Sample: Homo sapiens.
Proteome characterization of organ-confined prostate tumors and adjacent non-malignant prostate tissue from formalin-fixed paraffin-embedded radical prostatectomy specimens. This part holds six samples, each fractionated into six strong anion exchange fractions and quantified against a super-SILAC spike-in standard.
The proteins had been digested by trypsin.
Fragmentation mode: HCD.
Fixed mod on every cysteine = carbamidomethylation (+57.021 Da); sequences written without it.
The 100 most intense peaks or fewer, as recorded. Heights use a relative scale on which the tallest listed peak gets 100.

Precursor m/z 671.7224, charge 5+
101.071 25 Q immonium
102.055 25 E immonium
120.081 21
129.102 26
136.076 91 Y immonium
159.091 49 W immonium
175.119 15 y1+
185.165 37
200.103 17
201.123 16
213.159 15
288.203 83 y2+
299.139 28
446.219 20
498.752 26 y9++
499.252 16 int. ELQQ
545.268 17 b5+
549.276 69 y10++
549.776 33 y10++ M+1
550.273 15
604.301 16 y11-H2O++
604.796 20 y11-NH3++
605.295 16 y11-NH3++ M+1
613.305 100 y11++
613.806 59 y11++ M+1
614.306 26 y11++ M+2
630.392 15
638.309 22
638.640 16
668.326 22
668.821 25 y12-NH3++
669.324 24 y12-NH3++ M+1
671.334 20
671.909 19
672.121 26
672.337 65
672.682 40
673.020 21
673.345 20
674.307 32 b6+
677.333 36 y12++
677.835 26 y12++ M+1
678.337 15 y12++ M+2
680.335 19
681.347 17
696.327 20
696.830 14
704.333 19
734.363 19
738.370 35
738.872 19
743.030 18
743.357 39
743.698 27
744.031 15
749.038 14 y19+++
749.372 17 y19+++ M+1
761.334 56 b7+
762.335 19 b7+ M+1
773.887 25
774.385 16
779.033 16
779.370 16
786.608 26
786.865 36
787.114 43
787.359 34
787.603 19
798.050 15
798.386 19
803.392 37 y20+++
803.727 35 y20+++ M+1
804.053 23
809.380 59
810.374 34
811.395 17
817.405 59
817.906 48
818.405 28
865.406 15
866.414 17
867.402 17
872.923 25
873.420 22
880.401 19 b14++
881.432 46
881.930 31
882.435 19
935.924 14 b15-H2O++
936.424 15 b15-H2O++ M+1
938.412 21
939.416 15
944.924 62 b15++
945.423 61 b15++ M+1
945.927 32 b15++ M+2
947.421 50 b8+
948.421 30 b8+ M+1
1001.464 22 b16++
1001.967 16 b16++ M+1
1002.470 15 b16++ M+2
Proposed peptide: SRTEAESWYQTKYEELQQTAGRHGDDLR
Assignment confidence: very strong, 99%
Modifications: none | Intensity explained: 48% | Backbone bonds with an ion: 13 of 27 | Protein's organism: Homo sapiens | Order not fixed by the main ion series: S1-A5, Q10-E14, A20-D26